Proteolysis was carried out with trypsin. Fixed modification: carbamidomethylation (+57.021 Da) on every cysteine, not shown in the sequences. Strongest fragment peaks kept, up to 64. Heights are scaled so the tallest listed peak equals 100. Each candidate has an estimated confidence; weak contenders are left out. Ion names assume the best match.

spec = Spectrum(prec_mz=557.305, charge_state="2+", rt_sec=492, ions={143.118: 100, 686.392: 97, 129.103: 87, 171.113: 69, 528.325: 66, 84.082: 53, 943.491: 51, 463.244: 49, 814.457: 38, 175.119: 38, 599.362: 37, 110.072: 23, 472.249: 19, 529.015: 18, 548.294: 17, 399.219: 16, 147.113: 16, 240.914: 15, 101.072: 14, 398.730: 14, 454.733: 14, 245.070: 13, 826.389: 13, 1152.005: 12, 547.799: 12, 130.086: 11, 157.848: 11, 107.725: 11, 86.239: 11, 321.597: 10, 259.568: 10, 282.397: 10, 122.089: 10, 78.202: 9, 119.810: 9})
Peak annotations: 175.119 y1 +R, 528.325 y4 +PQK, 599.362 y5 +A, 686.392 y6 +S, 814.457 y7 +Q, 943.491 y8 +E, 472.249 y8^2, 171.113 b2 +AV, 398.730 y7-H2O^2, 399.219 y7-NH3^2, 463.244 y8-H2O^2, 143.118 a2, 548.294 parent-H2O^2, 84.082 Imm-K-NH3, 101.072 Imm-Q
Assignment: AVEQSAPQKR
Confidence: 99%
PTMs: none; Calculated monoisotopic mass: 1112.5938 Da; Matched intensity: 68%; Backbone bonds with an ion: 6 of 9